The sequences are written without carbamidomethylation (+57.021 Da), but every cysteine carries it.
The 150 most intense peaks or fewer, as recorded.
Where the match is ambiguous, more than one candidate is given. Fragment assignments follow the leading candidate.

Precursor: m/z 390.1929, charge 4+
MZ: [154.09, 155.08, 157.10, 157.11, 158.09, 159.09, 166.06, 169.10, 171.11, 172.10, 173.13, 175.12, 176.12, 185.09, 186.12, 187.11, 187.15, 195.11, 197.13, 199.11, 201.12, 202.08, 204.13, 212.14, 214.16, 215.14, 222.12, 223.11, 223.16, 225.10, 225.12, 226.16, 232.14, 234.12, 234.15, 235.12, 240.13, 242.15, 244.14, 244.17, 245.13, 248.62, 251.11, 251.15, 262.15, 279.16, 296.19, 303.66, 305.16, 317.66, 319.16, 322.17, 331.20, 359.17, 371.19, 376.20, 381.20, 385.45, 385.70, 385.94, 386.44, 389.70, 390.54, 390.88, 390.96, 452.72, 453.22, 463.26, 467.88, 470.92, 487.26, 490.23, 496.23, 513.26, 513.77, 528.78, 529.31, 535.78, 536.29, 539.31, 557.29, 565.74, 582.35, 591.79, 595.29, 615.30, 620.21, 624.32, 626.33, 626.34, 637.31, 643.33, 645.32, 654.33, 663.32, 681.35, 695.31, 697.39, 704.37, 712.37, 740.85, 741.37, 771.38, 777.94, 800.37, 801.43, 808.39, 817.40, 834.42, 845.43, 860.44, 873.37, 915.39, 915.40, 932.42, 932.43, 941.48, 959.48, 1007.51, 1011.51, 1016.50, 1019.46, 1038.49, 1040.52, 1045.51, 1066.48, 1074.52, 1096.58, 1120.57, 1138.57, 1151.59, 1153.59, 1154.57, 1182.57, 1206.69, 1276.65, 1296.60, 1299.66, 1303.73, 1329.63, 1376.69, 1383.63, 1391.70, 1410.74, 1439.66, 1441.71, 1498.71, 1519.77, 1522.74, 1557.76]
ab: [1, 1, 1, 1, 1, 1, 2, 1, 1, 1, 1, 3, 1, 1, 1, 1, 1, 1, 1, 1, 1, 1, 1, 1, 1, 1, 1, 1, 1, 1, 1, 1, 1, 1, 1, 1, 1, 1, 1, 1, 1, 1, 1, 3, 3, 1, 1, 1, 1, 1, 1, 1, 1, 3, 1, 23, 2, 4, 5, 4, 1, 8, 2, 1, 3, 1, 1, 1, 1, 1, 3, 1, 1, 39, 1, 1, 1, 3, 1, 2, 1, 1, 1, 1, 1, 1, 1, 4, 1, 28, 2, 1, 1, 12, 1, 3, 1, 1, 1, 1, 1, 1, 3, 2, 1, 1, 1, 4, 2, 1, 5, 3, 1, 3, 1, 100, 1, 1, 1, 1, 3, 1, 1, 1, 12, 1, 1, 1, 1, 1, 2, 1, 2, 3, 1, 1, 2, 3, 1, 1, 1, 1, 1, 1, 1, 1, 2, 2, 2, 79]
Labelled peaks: 175.12 y1+, 262.15 y2+, 376.20 y3+, 513.26 y4+, 626.34 y5+, 741.37 y6+, 371.19 y6++, 452.72 y7++, 1019.46 y8+, 157.11 b2++, 539.31 b4+, 654.33 b5+, 817.40 b6+, 932.43 b7+, 1045.51 b8+, 1182.57 b9+, 591.79 b9++, 1296.60 b10+, 1383.63 b11+, 158.09 y1-NH3+, 245.13 y2-NH3+, 359.17 y3-NH3+, 496.23 y4-NH3+, 248.62 y4-NH3++, 305.16 y5-NH3++, 565.74 y9-H2O++, 296.19 b2-NH3+, 637.31 b5-NH3+, 319.16 b5-NH3++, 800.37 b6-NH3+, 915.40 b7-NH3+, 1154.57 a9+, 1557.76 precursor+, 202.08 NS internal, 223.16 IH-CO internal, 251.15 IH internal, 176.12 y1+ isotope
Likeliest peptide: RRPEDYDIHNSR, 99%
Modifications: none | Chemical formula: C64H100N24O22 | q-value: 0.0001 | Protein's organism: Homo sapiens | Observed mass: 1556.742 Da

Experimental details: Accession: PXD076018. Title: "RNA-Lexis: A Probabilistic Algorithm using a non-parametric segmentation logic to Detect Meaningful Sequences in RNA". The biological source of the sample is Homo sapiens. Cleaved with trypsin. The mass spectrometer was Orbitrap Exploris 480. Fragments with a clear isotope pattern were recalculated as singly charged ions.